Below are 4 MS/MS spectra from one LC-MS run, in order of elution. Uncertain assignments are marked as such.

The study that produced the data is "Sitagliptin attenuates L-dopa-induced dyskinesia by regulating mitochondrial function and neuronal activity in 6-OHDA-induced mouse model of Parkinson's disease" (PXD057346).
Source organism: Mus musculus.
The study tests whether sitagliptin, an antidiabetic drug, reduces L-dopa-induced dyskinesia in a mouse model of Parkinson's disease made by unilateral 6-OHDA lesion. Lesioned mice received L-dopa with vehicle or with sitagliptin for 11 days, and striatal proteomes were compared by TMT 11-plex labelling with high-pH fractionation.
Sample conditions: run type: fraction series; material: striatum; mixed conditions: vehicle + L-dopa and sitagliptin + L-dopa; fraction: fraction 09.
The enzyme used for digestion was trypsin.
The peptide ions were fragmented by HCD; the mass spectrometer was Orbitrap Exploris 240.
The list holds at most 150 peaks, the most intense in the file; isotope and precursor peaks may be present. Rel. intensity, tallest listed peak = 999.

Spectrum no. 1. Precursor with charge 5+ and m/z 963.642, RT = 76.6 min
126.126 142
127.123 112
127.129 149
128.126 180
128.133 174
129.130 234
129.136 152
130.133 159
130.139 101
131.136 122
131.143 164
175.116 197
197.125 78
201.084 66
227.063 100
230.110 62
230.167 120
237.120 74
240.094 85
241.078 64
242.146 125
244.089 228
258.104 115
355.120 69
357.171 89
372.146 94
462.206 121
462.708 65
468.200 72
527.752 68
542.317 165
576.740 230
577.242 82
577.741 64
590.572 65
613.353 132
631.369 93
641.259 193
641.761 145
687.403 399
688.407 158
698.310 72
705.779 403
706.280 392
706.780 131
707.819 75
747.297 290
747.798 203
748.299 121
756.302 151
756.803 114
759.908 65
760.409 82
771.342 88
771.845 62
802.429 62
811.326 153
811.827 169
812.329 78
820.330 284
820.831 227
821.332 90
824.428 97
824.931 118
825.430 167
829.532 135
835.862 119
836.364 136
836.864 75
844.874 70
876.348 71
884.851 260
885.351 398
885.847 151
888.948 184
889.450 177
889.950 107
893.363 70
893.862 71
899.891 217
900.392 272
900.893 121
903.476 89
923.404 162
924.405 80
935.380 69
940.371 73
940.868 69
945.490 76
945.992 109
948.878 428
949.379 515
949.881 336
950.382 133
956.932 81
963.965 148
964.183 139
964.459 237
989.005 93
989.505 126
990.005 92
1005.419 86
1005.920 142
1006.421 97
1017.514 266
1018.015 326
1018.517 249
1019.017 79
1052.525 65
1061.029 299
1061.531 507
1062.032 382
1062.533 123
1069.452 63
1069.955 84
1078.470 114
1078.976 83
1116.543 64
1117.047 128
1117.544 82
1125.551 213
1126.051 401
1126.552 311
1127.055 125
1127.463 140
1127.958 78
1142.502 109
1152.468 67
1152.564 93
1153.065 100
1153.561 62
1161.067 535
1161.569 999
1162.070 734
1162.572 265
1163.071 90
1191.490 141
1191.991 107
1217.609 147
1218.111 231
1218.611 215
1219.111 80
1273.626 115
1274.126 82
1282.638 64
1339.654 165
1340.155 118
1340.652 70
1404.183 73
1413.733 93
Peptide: [TMT6plex]-SRS[Phospho]APDGGDEETQEQLQDQIAESGSIEEEEK[TMT6plex]TDNATLLR
P(correct): 0.70
Not ruled out: [TMT6plex]-S[Phospho]RSAPDGGDEETQEQLQDQIAESGSIEEEEK[TMT6plex]TDNATLLR, probability 0.30
Taxon: Mus musculus | Neutral mass: 4813.174 Da
Matched peaks for the first candidate:
* 1161.569 = y(19)++ isotope
* 1162.070 = y(19)++ 2nd isotope
* 1161.067 = y(19)++
* 949.379 = b(15)++ isotope
* 1061.531 = y(17)++ isotope
* 948.878 = b(15)++
* 705.779 = b(11)++
* 1126.051 = y(18)++ isotope
* 687.403 = y(6)+
* 885.351 = b(14)++ isotope
* 706.280 = b(11)++ isotope
* 1062.032 = y(17)++ 2nd isotope
* 949.881 = b(15)++ 2nd isotope
* 1018.015 = y(16)++ isotope
* 1126.552 = y(18)++ 2nd isotope
* 1061.029 = y(17)++
* 747.297 = b(12)-H2O++
* 820.330 = b(13)++
* 900.392 = b(15)-H3PO4++ isotope
* 1017.514 = y(16)++
* 1162.572 = y(19)++ 3rd isotope
* 884.851 = b(14)++
* 1018.517 = y(16)++ 2nd isotope
* 129.130 = tag reporter
* 1218.111 = y(20)++ isotope
* 576.740 = b(9)++
* 244.089 = internal QD
* 820.831 = b(13)++ isotope
* 899.891 = b(15)-H3PO4++
* 1218.611 = y(20)++ 2nd isotope
* 1125.551 = y(18)++
* 747.798 = b(12)-H2O++ isotope
* 175.116 = y(1)+
* 641.259 = b(10)++
* 888.948 = y(13)++
* 128.126 = tag reporter
* 889.450 = y(13)++ isotope
* 128.133 = tag reporter
* 811.827 = b(13)-H2O++ isotope
* 825.430 = b(6)-H3PO4+
* 542.317 = b(3)-H3PO4+
* 131.143 = tag reporter
* 923.404 = b(6)+
* 130.133 = tag reporter
* 688.407 = y(6)+ isotope
* 811.326 = b(13)-H2O++
* 129.136 = tag reporter
* 756.302 = b(12)++
* 885.847 = b(14)++ 2nd isotope
* 127.129 = tag reporter
* 1217.609 = y(20)++
* 641.761 = b(10)++ isotope
* 126.126 = tag reporter
* 1005.920 = b(16)++ isotope
* 836.364 = b(14)-H3PO4++ isotope
* 950.382 = b(15)++ 3rd isotope
* 613.353 = b(4)-H3PO4+
* 706.780 = b(11)++ 2nd isotope
* 1117.047 = y(18)-NH3++
* 989.505 = y(15)++ isotope
* 1127.055 = y(18)++ 3rd isotope
* 242.146 = internal QL
* 1062.533 = y(17)++ 3rd isotope
* 131.136 = tag reporter
* 462.206 = b(6)++
* 900.893 = b(15)-H3PO4++ 2nd isotope
* 748.299 = b(12)-H2O++ 2nd isotope
* 230.167 = tag ion
* 835.862 = b(14)-H3PO4++
* 824.931 = y(12)++ isotope
* 258.104 = internal QE
* 756.803 = b(12)++ isotope
* 127.123 = tag reporter
* 945.992 = y(14)++ isotope
* 889.950 = y(13)++ 2nd isotope
* 130.139 = tag reporter
* 1153.065 = y(19)-NH3++ isotope
* 1006.421 = b(16)++ 2nd isotope
* 824.428 = y(12)++
* 372.146 = internal QDQ
* 1152.564 = y(19)-NH3++
* 989.005 = y(15)++
* 990.005 = y(15)++ 2nd isotope
* 821.332 = b(13)++ 2nd isotope
* 357.171 = internal LQD
* 903.476 = y(8)+
* 771.342 = b(13)-H3PO4++
* 1005.419 = b(16)++
* 240.094 = internal QE-H2O
* 1069.955 = b(17)++ isotope
* 577.242 = b(9)++ isotope
* 1117.544 = y(18)-NH3++ isotope
* 760.409 = y(11)++ isotope
* 924.405 = b(6)+ isotope
* 1219.111 = y(20)++ 3rd isotope
* 1019.017 = y(16)++ 3rd isotope
* 812.329 = b(13)-H2O++ 2nd isotope
* 945.490 = y(14)++
* 836.864 = b(14)-H3PO4++ 2nd isotope
* 940.371 = b(15)-NH3++
* 940.868 = b(15)-NH3++ isotope
* 527.752 = b(9)-H3PO4++
* 1152.468 = b(9)+
* 201.084 = internal AE
* 759.908 = y(11)++
* 462.708 = b(6)++ isotope
* 1052.525 = y(17)-NH3++
* 577.741 = b(9)++ 2nd isotope
* 1116.543 = y(18)-H2O++
* 1069.452 = b(17)++
* 802.429 = y(7)+
* 230.110 = internal TQ
* 771.845 = b(13)-H3PO4++ isotope
* 1153.561 = y(19)-NH3++ 2nd isotope

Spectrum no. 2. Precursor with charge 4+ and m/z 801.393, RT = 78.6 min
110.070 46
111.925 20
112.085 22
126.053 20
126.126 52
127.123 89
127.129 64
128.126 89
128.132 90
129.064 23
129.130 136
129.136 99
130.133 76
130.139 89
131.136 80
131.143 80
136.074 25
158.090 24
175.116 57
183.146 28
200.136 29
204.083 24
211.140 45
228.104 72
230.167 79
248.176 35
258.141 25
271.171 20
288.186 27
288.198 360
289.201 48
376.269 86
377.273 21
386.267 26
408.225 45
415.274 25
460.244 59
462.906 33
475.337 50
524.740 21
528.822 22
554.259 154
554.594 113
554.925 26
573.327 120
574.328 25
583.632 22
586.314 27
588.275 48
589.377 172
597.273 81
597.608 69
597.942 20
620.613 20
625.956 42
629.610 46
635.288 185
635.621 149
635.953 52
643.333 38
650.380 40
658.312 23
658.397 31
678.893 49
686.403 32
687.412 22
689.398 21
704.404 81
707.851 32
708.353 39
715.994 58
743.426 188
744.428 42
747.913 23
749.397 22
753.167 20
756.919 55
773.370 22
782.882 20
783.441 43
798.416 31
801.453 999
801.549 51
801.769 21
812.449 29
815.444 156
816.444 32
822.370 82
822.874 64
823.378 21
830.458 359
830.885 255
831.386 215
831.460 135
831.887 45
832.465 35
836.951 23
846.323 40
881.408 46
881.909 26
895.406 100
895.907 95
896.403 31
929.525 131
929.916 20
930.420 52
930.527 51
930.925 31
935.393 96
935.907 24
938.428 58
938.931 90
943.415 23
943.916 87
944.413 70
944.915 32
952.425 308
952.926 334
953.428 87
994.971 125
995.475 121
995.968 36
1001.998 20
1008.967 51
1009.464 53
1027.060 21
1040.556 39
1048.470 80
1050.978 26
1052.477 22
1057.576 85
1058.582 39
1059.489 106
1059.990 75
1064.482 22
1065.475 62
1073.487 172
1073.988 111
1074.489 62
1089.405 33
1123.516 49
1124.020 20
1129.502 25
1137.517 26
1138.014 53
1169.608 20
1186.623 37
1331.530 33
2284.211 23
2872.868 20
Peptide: [TMT6plex]-RVTNDARENEMDENLEQVSGIIGN[Deamidated]LR
P(correct): 0.99
Not ruled out: none found
PTMs: a TMT 6/10/11-plex tag on the N-terminus and deamidation on N24 | Share of listed intensity explained: 63% | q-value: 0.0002 | Taxon: Mus musculus | Neutral mass: 3201.543 Da | Stretches of unproven order: V2-D5, A6-E8, G23-N24
Matched peaks:
* 288.198 = y(2)+
* 830.458 = y(8)+
* 952.926 = b(14)++ isotope
* 952.425 = b(14)++
* 830.885 = b(12)++
* 831.386 = b(12)++ isotope
* 743.426 = y(7)+
* 635.288 = b(14)+++
* 1073.487 = b(16)++
* 815.444 = b(5)+
* 554.259 = b(12)+++
* 635.621 = b(14)+++ isotope
* 129.130 = tag reporter
* 831.460 = y(8)+ isotope
* 929.525 = y(9)+
* 573.327 = y(5)+
* 554.594 = b(12)+++ isotope
* 1073.988 = b(16)++ isotope
* 895.406 = b(13)++
* 129.136 = tag reporter
* 895.907 = b(13)++ isotope
* 128.132 = tag reporter
* 130.139 = tag reporter
* 127.123 = tag reporter
* 128.126 = tag reporter
* 953.428 = b(14)++ 2nd isotope
* 943.916 = b(14)-NH3++
* 1057.576 = y(10)+
* 822.370 = b(12)-NH3++
* 597.273 = b(13)+++
* 131.136 = tag reporter
* 131.143 = tag reporter
* 230.167 = tag ion
* 130.133 = tag reporter
* 944.413 = b(14)-NH3++ isotope
* 597.608 = b(13)+++ isotope
* 127.129 = tag reporter
* 822.874 = b(12)-NH3++ isotope
* 1074.489 = b(16)++ 2nd isotope
* 460.244 = y(4)+
* 715.994 = b(16)+++
* 175.116 = y(1)+
* 1009.464 = b(15)++ isotope
* 1138.014 = b(17)++ isotope
* 126.126 = tag reporter
* 635.953 = b(14)+++ 2nd isotope
* 930.527 = y(9)+ isotope
* 1008.967 = b(15)++
* 289.201 = y(2)+ isotope
* 831.887 = b(12)++ 2nd isotope
* 408.225 = b(5)++
* 744.428 = y(7)+ isotope
* 1040.556 = y(10)-NH3+
* 1058.582 = y(10)+ isotope
* 708.353 = b(10)++ isotope
* 643.333 = b(9)++
* 1186.623 = y(11)+
* 832.465 = y(8)+ 2nd isotope
* 707.851 = b(10)++
* 686.403 = y(6)+
* 944.915 = b(14)-NH3++ 2nd isotope
* 816.444 = b(5)+ isotope
* 798.416 = b(5)-NH3+
* 896.403 = b(13)++ 2nd isotope
* 812.449 = y(8)-H2O+
* 586.314 = b(8)++
* 554.925 = b(12)+++ 2nd isotope
* 1137.517 = b(17)++
* 386.267 = b(1)+
* 258.141 = internal SGI
* 574.328 = y(5)+ isotope
* 158.090 = y(1)-NH3+
* 943.415 = b(14)-H2O++
* 1064.482 = b(16)-H2O++
* 687.412 = y(6)+ isotope
* 773.370 = b(11)++
* 112.085 = imm(R-NH3)
* 823.378 = b(12)-NH3++ 2nd isotope
* 597.942 = b(13)+++ 2nd isotope
* 271.171 = y(2)-NH3+

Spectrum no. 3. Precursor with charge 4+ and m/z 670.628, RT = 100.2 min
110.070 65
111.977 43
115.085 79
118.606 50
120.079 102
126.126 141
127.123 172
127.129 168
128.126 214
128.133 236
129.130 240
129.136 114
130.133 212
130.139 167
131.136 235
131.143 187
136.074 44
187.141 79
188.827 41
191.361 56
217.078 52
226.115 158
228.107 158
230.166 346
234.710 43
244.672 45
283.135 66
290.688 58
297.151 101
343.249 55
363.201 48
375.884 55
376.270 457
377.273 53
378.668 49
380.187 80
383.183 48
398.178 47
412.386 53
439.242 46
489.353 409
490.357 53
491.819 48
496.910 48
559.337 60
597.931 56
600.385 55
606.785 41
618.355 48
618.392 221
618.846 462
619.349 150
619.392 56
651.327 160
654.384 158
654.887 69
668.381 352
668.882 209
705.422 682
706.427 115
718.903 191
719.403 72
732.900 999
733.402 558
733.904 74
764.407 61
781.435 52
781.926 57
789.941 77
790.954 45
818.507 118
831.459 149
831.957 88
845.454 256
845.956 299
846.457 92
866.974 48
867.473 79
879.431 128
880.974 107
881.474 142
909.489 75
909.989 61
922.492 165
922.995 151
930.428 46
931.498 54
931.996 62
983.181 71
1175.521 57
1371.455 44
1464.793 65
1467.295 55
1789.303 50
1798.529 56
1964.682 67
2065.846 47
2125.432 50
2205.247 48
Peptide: unknown
Neutral mass: 2678.483 Da

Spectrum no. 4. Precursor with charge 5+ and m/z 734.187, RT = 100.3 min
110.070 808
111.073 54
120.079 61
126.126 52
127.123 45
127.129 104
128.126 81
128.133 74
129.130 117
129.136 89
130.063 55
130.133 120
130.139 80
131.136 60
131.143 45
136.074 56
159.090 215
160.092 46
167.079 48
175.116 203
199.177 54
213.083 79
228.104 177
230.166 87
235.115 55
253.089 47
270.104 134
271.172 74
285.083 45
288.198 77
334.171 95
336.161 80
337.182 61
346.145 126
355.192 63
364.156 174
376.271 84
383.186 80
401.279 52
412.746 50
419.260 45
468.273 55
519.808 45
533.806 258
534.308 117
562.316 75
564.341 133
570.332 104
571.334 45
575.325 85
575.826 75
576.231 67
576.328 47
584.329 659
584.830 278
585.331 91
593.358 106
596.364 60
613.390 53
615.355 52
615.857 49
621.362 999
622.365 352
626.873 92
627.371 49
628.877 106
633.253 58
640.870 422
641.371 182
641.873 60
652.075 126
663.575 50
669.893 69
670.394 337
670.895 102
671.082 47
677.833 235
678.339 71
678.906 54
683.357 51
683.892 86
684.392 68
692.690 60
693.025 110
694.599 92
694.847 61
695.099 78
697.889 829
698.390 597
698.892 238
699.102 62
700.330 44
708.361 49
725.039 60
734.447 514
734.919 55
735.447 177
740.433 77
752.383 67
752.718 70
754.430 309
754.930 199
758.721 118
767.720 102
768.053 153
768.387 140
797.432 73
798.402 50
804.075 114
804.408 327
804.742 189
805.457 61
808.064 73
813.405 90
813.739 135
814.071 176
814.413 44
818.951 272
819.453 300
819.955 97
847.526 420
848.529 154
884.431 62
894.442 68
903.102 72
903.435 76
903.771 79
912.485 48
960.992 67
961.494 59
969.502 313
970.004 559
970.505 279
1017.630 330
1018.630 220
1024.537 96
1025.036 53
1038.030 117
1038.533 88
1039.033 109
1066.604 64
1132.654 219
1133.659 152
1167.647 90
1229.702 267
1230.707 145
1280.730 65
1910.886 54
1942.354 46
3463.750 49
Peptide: [TMT6plex]-VRQPNLETINLEWDHPEHPN[Deamidated]GILIGYILR
P(correct): 0.99
Not ruled out: none found
PTMs: a TMT 6/10/11-plex tag on the N-terminus and deamidation on N20 | Share of listed intensity explained: 72% | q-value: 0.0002 | Taxon: Mus musculus | Neutral mass: 3665.899 Da | Stretches of unproven order: V1-Q3, P4-N5, L6-E7, W13-D14, P16-E17
Matched peaks:
* 621.362 = y(5)+
* 697.889 = b(10)++
* 110.070 = imm(H)
* 584.329 = b(8)++
* 698.390 = b(10)++ isotope
* 970.004 = b(14)++ isotope
* 640.870 = b(9)++
* 847.526 = y(7)+
* 622.365 = y(5)+ isotope
* 1017.630 = y(9)+
* 969.502 = b(14)++
* 754.430 = b(11)++
* 819.453 = b(12)++ isotope
* 970.505 = b(14)++ 2nd isotope
* 584.830 = b(8)++ isotope
* 818.951 = b(12)++
* 1229.702 = y(11)+
* 533.806 = b(7)++
* 698.892 = b(10)++ 2nd isotope
* 1018.630 = y(9)+ isotope
* 1132.654 = y(10)+
* 159.090 = imm(W)
* 175.116 = y(1)+
* 754.930 = b(11)++ isotope
* 641.371 = b(9)++ isotope
* 814.071 = b(18)+++ 2nd isotope
* 364.156 = internal HPE
* 848.529 = y(7)+ isotope
* 768.053 = b(17)+++ isotope
* 1133.659 = y(10)+ isotope
* 1230.707 = y(11)+ isotope
* 768.387 = b(17)+++ 2nd isotope
* 813.739 = b(18)+++ isotope
* 270.104 = internal PN[Deamidated]G
* 564.341 = y(4)+
* 346.145 = internal HPE-H2O
* 130.133 = tag reporter
* 534.308 = b(7)++ isotope
* 1038.030 = b(15)++
* 129.130 = tag reporter
* 1039.033 = b(15)++ 2nd isotope
* 127.129 = tag reporter
* 767.720 = b(17)+++
* 819.955 = b(12)++ 2nd isotope
* 334.171 = internal IGY
* 585.331 = b(8)++ 2nd isotope
* 813.405 = b(18)+++
* 1167.647 = b(8)+
* 129.136 = tag reporter
* 1038.533 = b(15)++ isotope
* 230.166 = tag ion
* 575.325 = b(8)-H2O++
* 128.126 = tag reporter
* 383.186 = internal PN[Deamidated]GI
* 130.139 = tag reporter
* 903.771 = b(21)+++ 2nd isotope
* 213.083 = internal PN[Deamidated]
* 288.198 = y(2)+
* 903.435 = b(21)+++ isotope
* 575.826 = b(8)-H2O++ isotope
* 128.133 = tag reporter
* 271.172 = y(2)-NH3+
* 903.102 = b(21)+++
* 960.992 = b(14)-NH3++
* 576.231 = internal PEHPN[Deamidated]
* 1280.730 = b(9)+
* 1066.604 = b(7)+
* 596.364 = b(3)-NH3+
* 131.136 = tag reporter
* 641.873 = b(9)++ 2nd isotope
* 961.494 = b(14)-NH3++ isotope
* 633.253 = internal PEHPN[Deamidated]G
* 136.074 = imm(Y)
* 235.115 = internal HP
* 111.073 = imm(H) isotope
* 613.390 = b(3)+
* 615.355 = y(11)++
* 126.126 = tag reporter
* 401.279 = y(3)+
* 412.746 = b(5)++
* 615.857 = y(11)++ isotope
* 576.328 = b(8)-H2O++ 2nd isotope
* 253.089 = internal DH
* 160.092 = imm(W) isotope
* 131.143 = tag reporter
* 127.123 = tag reporter
* 814.413 = b(18)+++ 3rd isotope